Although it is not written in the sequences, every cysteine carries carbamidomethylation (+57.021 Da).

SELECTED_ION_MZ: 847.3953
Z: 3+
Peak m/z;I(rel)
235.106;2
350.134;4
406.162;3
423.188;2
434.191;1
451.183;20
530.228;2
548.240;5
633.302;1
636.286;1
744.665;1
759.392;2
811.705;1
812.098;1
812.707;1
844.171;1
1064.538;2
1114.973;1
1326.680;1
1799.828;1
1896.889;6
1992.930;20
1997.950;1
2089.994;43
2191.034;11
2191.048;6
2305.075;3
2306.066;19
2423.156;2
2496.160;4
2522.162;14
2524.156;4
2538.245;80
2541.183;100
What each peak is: b(2) 235.106, b(3) 350.134, a(4) 423.188, b(4) 451.183, b(5)-H2O 530.228, b(5) 548.240, y(10) 1326.680, y(16) 1992.930, y(17) 2089.994, y(18) 2191.034, y(19) 2306.066
Candidate: SFDTPPPPMDEK[hydroxyisobutyryl]HNYYTSISK
How sure: 35%
Other candidates: none found
Measured neutral mass: 2539.164 Da

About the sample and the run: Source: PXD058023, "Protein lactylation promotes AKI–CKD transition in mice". Sample organism: Mus musculus. Cleaved with trypsin. The instrument in this experiment was timsTOF Pro. Where isotope peaks gave a fragment's charge, it was converted to its singly charged m/z.